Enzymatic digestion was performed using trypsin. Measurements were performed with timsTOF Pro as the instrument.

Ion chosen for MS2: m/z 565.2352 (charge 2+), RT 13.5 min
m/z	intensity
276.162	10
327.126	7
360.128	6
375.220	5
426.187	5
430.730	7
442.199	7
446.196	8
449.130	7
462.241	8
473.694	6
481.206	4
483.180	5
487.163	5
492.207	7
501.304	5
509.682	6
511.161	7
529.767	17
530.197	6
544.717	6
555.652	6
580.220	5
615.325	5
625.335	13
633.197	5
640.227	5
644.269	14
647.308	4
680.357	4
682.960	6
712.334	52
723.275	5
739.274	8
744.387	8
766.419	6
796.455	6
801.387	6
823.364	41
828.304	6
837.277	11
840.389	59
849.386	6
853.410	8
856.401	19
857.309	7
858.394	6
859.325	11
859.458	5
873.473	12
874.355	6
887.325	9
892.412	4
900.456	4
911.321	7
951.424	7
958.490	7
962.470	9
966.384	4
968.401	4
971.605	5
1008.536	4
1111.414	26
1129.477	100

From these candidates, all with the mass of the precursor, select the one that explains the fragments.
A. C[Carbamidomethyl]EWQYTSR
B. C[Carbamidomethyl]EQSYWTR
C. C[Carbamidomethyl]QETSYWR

Answer: B
b and y ion matches: 1 for A, 4 for B and 1 for C.

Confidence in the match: high, 95%
Peak identities:
y2 276.162
y3 462.241
y5 712.334
y6 840.389
y6-17 823.364
y7-18 951.424
b4-18 487.163
b6-17 837.277
parent 1129.477